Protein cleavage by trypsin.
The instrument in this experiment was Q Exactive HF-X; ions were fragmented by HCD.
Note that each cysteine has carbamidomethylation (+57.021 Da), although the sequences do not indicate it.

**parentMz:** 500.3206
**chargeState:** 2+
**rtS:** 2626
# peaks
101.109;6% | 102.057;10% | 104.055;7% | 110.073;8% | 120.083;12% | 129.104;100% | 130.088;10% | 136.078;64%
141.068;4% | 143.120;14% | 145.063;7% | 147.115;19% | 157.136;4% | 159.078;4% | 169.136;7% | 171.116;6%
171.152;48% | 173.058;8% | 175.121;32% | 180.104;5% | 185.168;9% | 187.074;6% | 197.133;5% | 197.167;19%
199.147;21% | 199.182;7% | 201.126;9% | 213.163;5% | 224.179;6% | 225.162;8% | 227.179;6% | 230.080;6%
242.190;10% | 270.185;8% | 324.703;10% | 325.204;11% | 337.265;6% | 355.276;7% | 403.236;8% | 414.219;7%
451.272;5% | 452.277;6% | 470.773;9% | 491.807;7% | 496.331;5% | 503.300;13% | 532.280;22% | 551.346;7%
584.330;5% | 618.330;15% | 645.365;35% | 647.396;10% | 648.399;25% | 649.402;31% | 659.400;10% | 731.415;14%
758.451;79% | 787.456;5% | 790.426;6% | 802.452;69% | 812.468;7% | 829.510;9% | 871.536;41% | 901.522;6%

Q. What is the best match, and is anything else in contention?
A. KLLIEIDR
Probability: 0.99
Alternatives: -

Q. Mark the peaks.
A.
101.109  a1
102.057  imm. E
175.121  y1
224.179  b2-H2O
225.162  b2-NH3
242.190  b2
337.265  b3-H2O
355.276  b3
403.236  y3
491.807  p-NH3 2+
532.280  y4
645.365  y5
758.451  y6
871.536  y7
Another precursor seems to contribute: VVALDNLTR [z=2] - b2 199.147, b3 270.185, y4 503.300, y5 618.330, y6 731.415, y7 802.452, y8 901.522